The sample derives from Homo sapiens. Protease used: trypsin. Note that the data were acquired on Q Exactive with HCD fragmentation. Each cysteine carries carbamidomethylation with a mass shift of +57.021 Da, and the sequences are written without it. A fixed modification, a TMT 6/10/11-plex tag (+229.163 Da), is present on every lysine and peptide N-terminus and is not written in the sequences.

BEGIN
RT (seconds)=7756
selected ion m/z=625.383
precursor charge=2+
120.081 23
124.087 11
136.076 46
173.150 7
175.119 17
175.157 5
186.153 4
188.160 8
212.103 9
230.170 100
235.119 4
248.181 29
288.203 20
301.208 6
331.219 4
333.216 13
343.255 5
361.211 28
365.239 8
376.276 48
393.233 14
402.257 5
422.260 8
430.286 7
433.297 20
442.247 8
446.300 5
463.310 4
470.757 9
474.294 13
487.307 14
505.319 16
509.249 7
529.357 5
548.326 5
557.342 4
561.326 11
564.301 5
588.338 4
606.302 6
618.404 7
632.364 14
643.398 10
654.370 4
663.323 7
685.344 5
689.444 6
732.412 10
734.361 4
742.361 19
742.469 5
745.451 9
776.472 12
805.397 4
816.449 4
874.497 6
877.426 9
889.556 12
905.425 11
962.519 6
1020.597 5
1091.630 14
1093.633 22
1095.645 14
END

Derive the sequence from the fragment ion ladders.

Precursor record: m/z 625.383 | charge 2+ | neutral mass 1248.751 Da.

Reading from the C-terminal end, the y series starts at water plus a proton (19.018):
y1 376.276: +357.258 = K(+229.16)
y2 505.319: +129.043 = E
y3 618.404: +113.085 = L/I
y4 689.444: +71.040 = A
y5 776.472: +87.028 = S
y6 889.556: +113.084 = L/I
MH+ - last y ion: 360.20 = M with the terminal +229.16

b ions, from the N-terminus, starting at a proton (1.007):
b1 361.211: +360.204 = M with the terminal +229.16
b2 474.294: +113.083 = L/I
b3 561.326: +87.032 = S
b4 632.364: +71.038 = A
b5 745.451: +113.087 = L/I
b6 874.497: +129.046 = E
Subtracting water and the last b ion from MH+: 357.25 = K(+229.16)

This spectrum was matched to MISAIEK, which has a computed mass of 1248.752 Da. The ladders do not distinguish L from I.

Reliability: 99%
Peak identities:
230.170  tag ion
376.276  y1+
361.211  b1+
505.319  y2+
632.364  b4+
487.307  y2-H2O+
474.294  b2+
333.216  a1+
776.472  y5+
889.556  y6+
561.326  b3+
745.451  b5+
618.404  y3+
689.444  y4+
874.497  b6+
446.300  a2+